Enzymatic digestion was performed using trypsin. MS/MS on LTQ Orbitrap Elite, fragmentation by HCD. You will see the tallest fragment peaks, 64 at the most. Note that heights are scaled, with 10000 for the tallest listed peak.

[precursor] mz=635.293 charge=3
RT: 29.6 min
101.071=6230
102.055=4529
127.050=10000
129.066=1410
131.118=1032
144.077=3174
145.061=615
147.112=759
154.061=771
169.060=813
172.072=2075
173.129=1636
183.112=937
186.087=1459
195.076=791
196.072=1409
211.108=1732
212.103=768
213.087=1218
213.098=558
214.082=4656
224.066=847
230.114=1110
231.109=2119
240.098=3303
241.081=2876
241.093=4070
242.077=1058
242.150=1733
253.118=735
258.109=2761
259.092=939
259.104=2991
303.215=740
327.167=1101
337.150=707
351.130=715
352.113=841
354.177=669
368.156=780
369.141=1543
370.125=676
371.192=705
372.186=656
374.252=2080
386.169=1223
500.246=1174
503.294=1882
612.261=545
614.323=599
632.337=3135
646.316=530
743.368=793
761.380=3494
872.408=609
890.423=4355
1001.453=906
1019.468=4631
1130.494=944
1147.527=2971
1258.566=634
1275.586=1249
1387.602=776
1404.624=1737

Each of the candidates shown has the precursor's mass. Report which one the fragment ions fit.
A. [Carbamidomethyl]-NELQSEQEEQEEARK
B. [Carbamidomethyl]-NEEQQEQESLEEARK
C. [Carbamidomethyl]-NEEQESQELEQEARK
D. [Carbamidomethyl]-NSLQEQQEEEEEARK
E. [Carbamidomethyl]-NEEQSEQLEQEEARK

Selected: D, [Carbamidomethyl]-NSLQEQQEEEEEARK. b and y ions matched in the spectrum: 7 for A, 6 for B, 5 for C, 15 for D and 6 for E.

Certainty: probable, 90%
Assignments:
  101.071 imm. Q
  102.055 imm. E
  144.077 a1
  147.112 y1
  172.072 b1
  230.114 internal-QE-CO
  231.109 a2
  240.098 internal-QE-H2O
  241.081 internal-EE-H2O
  241.093 b2-H2O
  242.077 b2-NH3
  242.150 internal-LQ
  258.109 internal-QE
  259.092 internal-EE
  259.104 b2
  303.215 y2
  354.177 b3-H2O
  368.156 internal-QEQ-H2O
  371.192 internal-LQE
  372.186 b3
  374.252 y3
  386.169 internal-QEQ
  500.246 b4
  503.294 y4
  612.261 b5-NH3
  614.323 y5-H2O
  632.337 y5
  743.368 y6-H2O
  761.380 y6
  872.408 y7-H2O
  890.423 y7
  1001.453 y8-H2O
  1019.468 y8
  1130.494 y9-NH3
  1147.527 y9
  1258.566 y10-NH3
  1275.586 y10
  1387.602 y11-NH3
  1404.624 y11